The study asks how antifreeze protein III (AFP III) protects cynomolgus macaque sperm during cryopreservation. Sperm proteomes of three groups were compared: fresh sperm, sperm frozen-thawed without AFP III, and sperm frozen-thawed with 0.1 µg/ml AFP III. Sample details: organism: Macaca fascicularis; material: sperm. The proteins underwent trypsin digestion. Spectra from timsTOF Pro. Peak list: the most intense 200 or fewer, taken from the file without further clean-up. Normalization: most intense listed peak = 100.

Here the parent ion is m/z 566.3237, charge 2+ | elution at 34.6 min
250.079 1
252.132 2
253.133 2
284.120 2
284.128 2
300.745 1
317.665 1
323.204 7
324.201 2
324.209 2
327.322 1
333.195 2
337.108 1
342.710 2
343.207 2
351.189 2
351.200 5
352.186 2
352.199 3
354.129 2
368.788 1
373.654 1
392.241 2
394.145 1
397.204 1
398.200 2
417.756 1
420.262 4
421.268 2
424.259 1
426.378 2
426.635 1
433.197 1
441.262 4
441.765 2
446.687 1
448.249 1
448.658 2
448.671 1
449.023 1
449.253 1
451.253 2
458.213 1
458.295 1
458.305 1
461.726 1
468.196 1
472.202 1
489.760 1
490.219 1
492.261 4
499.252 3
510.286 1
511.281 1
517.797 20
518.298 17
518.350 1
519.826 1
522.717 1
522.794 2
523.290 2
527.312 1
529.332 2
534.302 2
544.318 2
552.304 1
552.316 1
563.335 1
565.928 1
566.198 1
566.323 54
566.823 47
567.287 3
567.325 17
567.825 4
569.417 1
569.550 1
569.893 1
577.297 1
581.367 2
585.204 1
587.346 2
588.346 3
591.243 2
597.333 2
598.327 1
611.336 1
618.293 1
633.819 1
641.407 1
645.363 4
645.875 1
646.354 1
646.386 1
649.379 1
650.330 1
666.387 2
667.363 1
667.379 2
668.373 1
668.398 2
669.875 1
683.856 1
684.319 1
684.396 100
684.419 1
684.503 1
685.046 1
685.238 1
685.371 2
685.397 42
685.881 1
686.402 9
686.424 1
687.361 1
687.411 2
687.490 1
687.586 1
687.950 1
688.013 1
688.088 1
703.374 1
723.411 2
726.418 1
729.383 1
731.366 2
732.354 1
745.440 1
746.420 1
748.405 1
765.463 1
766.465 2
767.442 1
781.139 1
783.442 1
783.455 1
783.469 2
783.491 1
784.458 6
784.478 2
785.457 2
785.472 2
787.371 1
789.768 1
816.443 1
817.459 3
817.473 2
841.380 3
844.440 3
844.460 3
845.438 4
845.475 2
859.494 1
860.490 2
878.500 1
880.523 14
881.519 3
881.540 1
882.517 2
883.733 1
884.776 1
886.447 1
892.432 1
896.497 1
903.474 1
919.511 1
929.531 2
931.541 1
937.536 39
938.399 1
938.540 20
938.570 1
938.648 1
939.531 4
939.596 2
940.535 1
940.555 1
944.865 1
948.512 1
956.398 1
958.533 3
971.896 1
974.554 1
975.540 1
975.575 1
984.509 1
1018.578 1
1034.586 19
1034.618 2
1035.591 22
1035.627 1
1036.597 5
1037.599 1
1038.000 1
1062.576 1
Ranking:
1. PPGPVPEGLIR - very high, 99%
Modified residues: none; Chemical formula: C52H86N14O14; Mass error: -10.5 ppm; Bonds covered: 9 of 10; Precursor neutral mass: 1130.633 Da; Residues whose order the peaks leave open: I10-R11
Peak identities: 458.305: y4, 587.346: y5, 684.396: y6, 342.710: y6 2+, 783.469: y7, 392.241: y7 2+, 880.523: y8, 937.536: y9, 1034.586: y10, 517.797: y10 2+, 252.132: b3, 448.249: b5, 731.366: b8, 844.460: b9, 666.387: y6-H2O, 667.379: y6-NH3, 765.463: y7-H2O, 919.511: y9-H2O, 939.531: b10-H2O, 703.374: a8, 566.323: precursor 2+, 284.120: int. PEG, 351.200: int. PGPV, 397.204: int. PEGL, 510.286: int. PEGLI, 577.297: int. PGPVPE, 518.298: y10 2+ 13C, 566.823: precursor 2+ 13C, 567.325: precursor 2+ 13C2, 567.825: precursor 2+ 13C3, 784.478: y7 13C, 881.519: y8 13C, 882.517: y8 13C2, 938.540: y9 13C, 940.535: b10-H2O 13C, 1035.591: y10 13C, 1036.597: y10 13C2, 1037.599: y10 13C3